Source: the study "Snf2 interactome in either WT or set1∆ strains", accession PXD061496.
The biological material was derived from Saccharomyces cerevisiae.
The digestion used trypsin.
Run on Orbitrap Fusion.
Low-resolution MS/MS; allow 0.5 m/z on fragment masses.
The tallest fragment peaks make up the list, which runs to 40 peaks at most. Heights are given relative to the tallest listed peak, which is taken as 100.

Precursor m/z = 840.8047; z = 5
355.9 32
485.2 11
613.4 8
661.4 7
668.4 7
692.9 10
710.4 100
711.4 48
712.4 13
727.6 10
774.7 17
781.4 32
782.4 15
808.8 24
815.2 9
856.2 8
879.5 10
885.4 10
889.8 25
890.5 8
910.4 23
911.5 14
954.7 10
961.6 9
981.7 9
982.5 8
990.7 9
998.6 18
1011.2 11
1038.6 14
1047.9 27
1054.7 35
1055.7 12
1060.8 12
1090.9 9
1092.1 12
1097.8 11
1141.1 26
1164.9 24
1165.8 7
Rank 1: N[Deamidated]PFNKPNIETGENHN[Deamidated]GQSISNENDVKPISIEAPQFYR
Conf.: 10%
Could also be: N[Deamidated]PFNKPNIETGENHNGQSISNENDVKPISIEAPQ[Deamidated]FYR - 5%; NPFN[Deamidated]KPNIETGENHN[Deamidated]GQSISNENDVKPISIEAPQFYR - 5%; NPFNKPN[Deamidated]IETGENHN[Deamidated]GQSISNENDVKPISIEAPQFYR - 5%
Assignments (best match):
| m/z | ion |
|---|---|
| 485.2 | y3+ |
| 613.4 | y4+ |
| 710.4 | y5+ |
| 355.9 | y5++ |
| 781.4 | y6+ |
| 910.4 | y7+ |
| 774.7 | y13++ |
| 1047.9 | b19++ |
| 1090.9 | b20++ |
| 808.8 | b22+++ |
| 885.4 | b24+++ |
| 1097.8 | b30+++ |
| 1038.6 | b19-H2O++ or b9-NH3+ |
| 711.4 | y5+ isotope |
| 782.4 | y6+ isotope |
| 911.5 | y7+ isotope |